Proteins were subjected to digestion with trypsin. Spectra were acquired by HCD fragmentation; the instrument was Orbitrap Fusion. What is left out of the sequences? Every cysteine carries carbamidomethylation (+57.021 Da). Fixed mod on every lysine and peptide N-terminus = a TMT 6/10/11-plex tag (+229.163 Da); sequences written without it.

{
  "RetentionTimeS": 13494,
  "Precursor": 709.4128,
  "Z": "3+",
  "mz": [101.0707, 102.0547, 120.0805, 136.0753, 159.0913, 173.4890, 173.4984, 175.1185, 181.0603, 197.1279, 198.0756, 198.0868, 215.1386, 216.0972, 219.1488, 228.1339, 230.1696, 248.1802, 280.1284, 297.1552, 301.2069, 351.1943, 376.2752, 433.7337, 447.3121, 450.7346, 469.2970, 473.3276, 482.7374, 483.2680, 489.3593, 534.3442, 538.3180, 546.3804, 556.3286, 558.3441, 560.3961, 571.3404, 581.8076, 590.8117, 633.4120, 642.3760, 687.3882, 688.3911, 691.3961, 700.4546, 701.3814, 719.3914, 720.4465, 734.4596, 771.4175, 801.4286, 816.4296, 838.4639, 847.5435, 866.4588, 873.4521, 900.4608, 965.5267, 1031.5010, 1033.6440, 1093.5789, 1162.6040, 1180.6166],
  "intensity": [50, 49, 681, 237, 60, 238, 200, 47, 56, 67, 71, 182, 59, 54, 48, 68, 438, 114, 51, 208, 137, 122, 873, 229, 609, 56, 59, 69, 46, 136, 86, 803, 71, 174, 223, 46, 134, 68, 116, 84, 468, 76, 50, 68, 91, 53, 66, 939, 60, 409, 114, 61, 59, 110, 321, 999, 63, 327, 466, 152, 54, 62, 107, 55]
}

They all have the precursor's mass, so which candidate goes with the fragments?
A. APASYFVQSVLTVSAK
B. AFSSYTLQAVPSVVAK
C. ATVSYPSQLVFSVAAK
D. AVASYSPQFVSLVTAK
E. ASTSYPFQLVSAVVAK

APASYFVQSVLTVSAK, candidate A. Matching b and y ions: 15 for A, 4 for B, 3 for C, 6 for D and 4 for E.

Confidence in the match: 0.99
Matched peaks:
Imm-Q: 101.0707
Imm-F: 120.0805
Imm-Y: 136.0753
int(LT-H2O): 197.1279
int(QS-H2O): 198.0868
int(LT): 215.1386
int(QS): 216.0972
int(VQ): 228.1339
intact tag: 230.1696
b_1: 301.2069
y_1: 376.2752
y_2: 447.3121
b_3: 469.2970
y_3: 534.3442
b_4-H2O: 538.3180
b_4: 556.3286
y_4: 633.4120
a_5: 691.3961
b_5-H2O: 701.3814
b_5: 719.3914
y_5: 734.4596
a_6: 838.4639
y_6: 847.5435
b_6: 866.4588
b_7: 965.5267
y_8: 1033.6440
b_8: 1093.5789
b_9-H2O: 1162.6040
b_9: 1180.6166